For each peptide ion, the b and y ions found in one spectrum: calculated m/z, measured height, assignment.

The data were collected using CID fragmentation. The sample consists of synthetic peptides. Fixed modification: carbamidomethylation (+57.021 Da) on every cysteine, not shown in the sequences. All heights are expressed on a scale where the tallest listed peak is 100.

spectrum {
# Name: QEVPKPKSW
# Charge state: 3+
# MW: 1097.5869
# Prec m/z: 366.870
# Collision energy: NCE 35
| m/z | RelativeIntensity | Ion |
| :-: | :-: | :-: |
| 205.097 | 14.6 | y1 |
| 258.108 | 2.9 | b2 |
| 259.142 | 27.5 | y4++ |
| 291.666 | 17.8 | b5++ |
| 292.129 | 17.8 | y2 |
| 323.190 | 25.9 | y5++ |
| 340.192 | 37.5 | b6++ |
| 357.177 | 22.1 | b3 |
| 371.716 | 85.5 | y6++ |
| 404.240 | 2.8 | b7++ |
| 420.224 | 2.3 | y3 |
| 421.250 | 73.4 | y7++ |
| 447.756 | 26.0 | b8++ |
| 454.230 | 3.9 | b4 |
| 485.771 | 17.4 | y8++ |
| 517.277 | 100.0 | y4 |
| 582.325 | 1.3 | b5 |
| 645.372 | 1.3 | y5 |
| 679.377 | 0.2 | b6 |
| 742.425 | 3.9 | y6 |
| 841.493 | 0.3 | y7 |
}

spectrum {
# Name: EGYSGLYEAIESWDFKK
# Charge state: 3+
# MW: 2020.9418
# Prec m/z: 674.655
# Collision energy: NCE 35
| m/z | RelativeIntensity | Ion |
| :-: | :-: | :-: |
| 211.642 | 0.1 | y3++ |
| 269.155 | 0.1 | y4++ |
| 275.208 | 0.1 | y2 |
| 350.135 | 0.2 | b3 |
| 362.195 | 0.1 | y5++ |
| 405.711 | 1.0 | y6++ |
| 422.276 | 0.4 | y3 |
| 437.167 | 0.2 | b4 |
| 470.232 | 1.5 | y7++ |
| 494.188 | 0.1 | b5 |
| 526.774 | 0.8 | y8++ |
| 537.303 | 0.2 | y4 |
| 562.293 | 4.9 | y9++ |
| 607.272 | 0.9 | b6 |
| 626.814 | 8.6 | y10++ |
| 708.346 | 55.0 | y11++ |
| 723.382 | 0.2 | y5 |
| 764.888 | 17.9 | y12++ |
| 770.336 | 0.1 | b7 |
| 793.398 | 100.0 | y13++ |
| 810.414 | 0.2 | y6 |
| 836.914 | 43.3 | y14++ |
| 899.378 | 0.1 | b8 |
| 918.446 | 7.2 | y15++ |
| 938.425 | 0.2 | b16++ |
| 939.457 | 0.2 | y7 |
| 946.957 | 0.8 | y16++ |
| 970.415 | 0.1 | b9 |
| 1052.541 | 0.1 | y8 |
| 1083.499 | 0.1 | b10 |
| 1123.578 | 0.1 | y9 |
| 1212.542 | 0.1 | b11 |
| 1252.621 | 0.1 | y10 |
| 1299.574 | 0.1 | b12 |
| 1415.684 | 0.1 | y11 |
| 1528.768 | 0.1 | y12 |
}

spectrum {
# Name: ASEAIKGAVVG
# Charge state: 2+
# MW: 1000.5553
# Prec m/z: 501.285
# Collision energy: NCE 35
| m/z | RelativeIntensity | Ion |
| :-: | :-: | :-: |
| 159.076 | 1.4 | b2 |
| 175.108 | 15.5 | y2 |
| 274.176 | 3.6 | y3 |
| 288.119 | 2.4 | b3 |
| 329.182 | 0.1 | b7++ |
| 345.213 | 0.1 | y4 |
| 357.729 | 0.9 | y8++ |
| 359.156 | 5.8 | b4 |
| 402.235 | 5.8 | y5 |
| 414.235 | 10.2 | b9++ |
| 422.250 | 5.5 | y9++ |
| 463.769 | 100.0 | b10++ |
| 465.766 | 1.5 | y10++ |
| 472.240 | 19.1 | b5 |
| 530.330 | 12.2 | y6 |
| 600.335 | 6.1 | b6 |
| 643.414 | 9.2 | y7 |
| 714.451 | 8.1 | y8 |
| 728.394 | 8.3 | b8 |
| 827.462 | 65.4 | b9 |
| 843.493 | 3.3 | y9 |
| 926.531 | 0.2 | b10 |
}